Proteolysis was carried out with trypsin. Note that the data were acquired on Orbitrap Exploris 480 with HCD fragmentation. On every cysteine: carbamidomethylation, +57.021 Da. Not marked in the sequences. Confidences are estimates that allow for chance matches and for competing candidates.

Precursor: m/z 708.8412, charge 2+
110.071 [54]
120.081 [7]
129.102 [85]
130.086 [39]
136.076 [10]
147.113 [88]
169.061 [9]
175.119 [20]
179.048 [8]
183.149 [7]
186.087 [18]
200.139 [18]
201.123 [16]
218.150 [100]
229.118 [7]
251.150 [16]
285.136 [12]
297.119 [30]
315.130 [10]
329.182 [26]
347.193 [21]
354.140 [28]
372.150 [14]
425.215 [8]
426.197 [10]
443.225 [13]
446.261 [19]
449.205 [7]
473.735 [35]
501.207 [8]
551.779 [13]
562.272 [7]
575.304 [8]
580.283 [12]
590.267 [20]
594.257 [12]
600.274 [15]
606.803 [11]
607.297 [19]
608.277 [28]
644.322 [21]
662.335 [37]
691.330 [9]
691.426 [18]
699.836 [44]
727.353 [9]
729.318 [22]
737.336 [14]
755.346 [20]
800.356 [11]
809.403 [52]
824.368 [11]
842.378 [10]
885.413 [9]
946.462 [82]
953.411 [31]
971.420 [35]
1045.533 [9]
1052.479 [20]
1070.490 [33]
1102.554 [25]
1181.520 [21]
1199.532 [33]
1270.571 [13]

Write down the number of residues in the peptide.
It has 13 residues.

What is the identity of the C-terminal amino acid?
K (lysine).

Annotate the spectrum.
110.071 H immonium; 120.081 F immonium; 129.102 y1-H2O; 130.086 y1-NH3; 147.113 y1; 169.061 b2-H2O; 186.087 int(GQ); 200.139 y2-H2O; 201.123 y2-NH3; 218.150 y2; 229.118 int(EV); 285.136 int(HF); 297.119 b3-H2O; 315.130 b3; 329.182 y3-H2O; 347.193 y3; 354.140 b4-H2O; 372.150 b4; 446.261 y4; 473.735 y8 2+; 501.207 int(HFSE); 551.779 y10 2+; 575.304 y5; 580.283 a6; 590.267 b6-H2O; 600.274 b11 2+; 606.803 y11-H2O 2+; 607.297 y11-NH3 2+; 608.277 b6; 644.322 y12 2+; 662.335 y6; 699.836 prec-H2O 2+; 727.353 a7; 737.336 b7-H2O; 755.346 b7; 809.403 y7; 824.368 b8-H2O; 842.378 b8; 946.462 y8; 953.411 b9-H2O; 971.420 b9; 1045.533 y9; 1052.479 b10-H2O; 1070.490 b10; 1102.554 y10; 1181.520 b11-H2O; 1199.532 b11; 1270.571 b12

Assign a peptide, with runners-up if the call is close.
EGQGVHFSEVEAK
Est. probability: 99%
Other possibilities: none

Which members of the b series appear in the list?
b3, b4, b6, b7, b8, b9, b10, b11 and b12.

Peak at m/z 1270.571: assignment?
mz=1270.571; ion=b12; description=the first 12 residues (EGQGVHFSEVEA), charge 1+